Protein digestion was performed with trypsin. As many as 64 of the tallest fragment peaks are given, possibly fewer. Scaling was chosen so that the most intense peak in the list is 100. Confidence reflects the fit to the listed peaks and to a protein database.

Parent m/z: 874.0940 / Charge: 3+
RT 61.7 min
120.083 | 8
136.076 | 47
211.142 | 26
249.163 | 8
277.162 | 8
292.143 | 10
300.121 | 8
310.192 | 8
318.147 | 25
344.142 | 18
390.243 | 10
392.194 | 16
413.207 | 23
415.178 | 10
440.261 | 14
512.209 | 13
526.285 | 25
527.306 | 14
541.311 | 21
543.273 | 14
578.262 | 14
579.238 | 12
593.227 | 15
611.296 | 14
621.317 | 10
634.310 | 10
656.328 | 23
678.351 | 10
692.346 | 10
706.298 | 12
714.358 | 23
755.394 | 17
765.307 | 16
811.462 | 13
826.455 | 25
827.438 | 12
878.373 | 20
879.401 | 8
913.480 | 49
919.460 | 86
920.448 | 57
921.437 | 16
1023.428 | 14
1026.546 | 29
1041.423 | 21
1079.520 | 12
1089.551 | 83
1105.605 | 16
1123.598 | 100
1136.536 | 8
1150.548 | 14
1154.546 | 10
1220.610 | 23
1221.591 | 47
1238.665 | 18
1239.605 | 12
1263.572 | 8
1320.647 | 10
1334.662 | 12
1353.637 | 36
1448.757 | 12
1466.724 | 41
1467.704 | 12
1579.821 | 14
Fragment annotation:
440.261,y4+
541.311,y5+ +T
656.328,y6+ +D
755.394,y7+ +V
826.455,y8+ +A
913.480,y9+ +S
1026.546,y10+ +L
1123.598,y11+ +P
1353.637,y13+ +DD
1466.724,y14+ +L
1579.821,y15+ +I
579.238,b5+
765.307,b7+ +AD
878.373,b8+ +I
1154.546,b10+ +YI
1105.605,y11-H2O+
1220.610,y12-H2O+
1221.591,y12-NH3+
611.296,y12-NH3++
1448.757,y14-H2O+
318.147,b3-H2O+
1023.428,b9-H2O+
1136.536,b10-H2O+
1150.548,b21-H2O++
211.142,int PL
344.142,int LDD
415.178,int DADI
136.076,immonium Y
ID: ATYQDADIYILDDPLSAVDTHVGK - 0.99
Modified residues: none
Formula: C116H178N28O41
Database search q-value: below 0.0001
Measured neutral mass: 2619.260 Da
Order not fixed by the main ion series: A1-D5, A6-D7, H21-K24